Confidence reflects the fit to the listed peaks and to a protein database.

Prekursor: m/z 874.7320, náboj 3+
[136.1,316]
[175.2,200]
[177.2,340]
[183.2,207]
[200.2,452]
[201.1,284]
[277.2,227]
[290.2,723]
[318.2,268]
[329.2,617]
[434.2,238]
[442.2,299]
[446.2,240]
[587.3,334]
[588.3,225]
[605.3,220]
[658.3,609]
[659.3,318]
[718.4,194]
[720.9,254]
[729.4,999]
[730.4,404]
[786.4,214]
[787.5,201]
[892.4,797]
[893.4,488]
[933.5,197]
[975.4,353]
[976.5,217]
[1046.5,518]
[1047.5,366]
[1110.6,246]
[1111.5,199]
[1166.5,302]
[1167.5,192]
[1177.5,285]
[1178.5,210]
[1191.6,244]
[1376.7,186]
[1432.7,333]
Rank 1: AQEIYIVC[Carbamidomethyl]SGEMMAM[Oxidation]YAANNIAR, 0.85; or AQEIYIVC[Carbamidomethyl]SGEMM[Oxidation]AMYAANNIAR, 0.05; or AQEIYIVC[Carbamidomethyl]SGEM[Oxidation]MAMYAANNIAR, 0.05
Too few site-determining ions to place the modification firmly.
Mods: carbamidomethylation on C8 and oxidation on M15
Chemical formula: C110H176N30O36S4
Calculated monoisotopic mass: 2621.1746 Da
Intensity explained: 58%
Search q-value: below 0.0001
From protein: Nitrogenase iron protein (nifH, O34106)
Organism: Trichodesmium erythraeum
What each peak is (top candidate):
m/z 136.1: immonium Y
m/z 175.2: y1
m/z 183.2: b2-NH3
m/z 200.2: b2
m/z 329.2: b3
m/z 442.2: b4
m/z 587.3: y5
m/z 605.3: b5
m/z 658.3: y6
m/z 659.3: y6 M+1
m/z 718.4: b6
m/z 729.4: y7
m/z 730.4: y7 M+1
m/z 892.4: y8
m/z 893.4: y8 M+1
m/z 1046.5: b9-H2O
m/z 1047.5: b9-H2O M+1
m/z 1110.6: y10
m/z 1111.5: y10 M+1

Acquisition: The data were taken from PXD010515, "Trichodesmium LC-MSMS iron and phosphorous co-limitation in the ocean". The sample was obtained from Trichodesmium erythraeum IMS101. The peptides result from digestion with trypsin. Mass spectrometer used: Orbitrap Fusion. Fragments were measured at unit resolution, so match them within 0.5 m/z.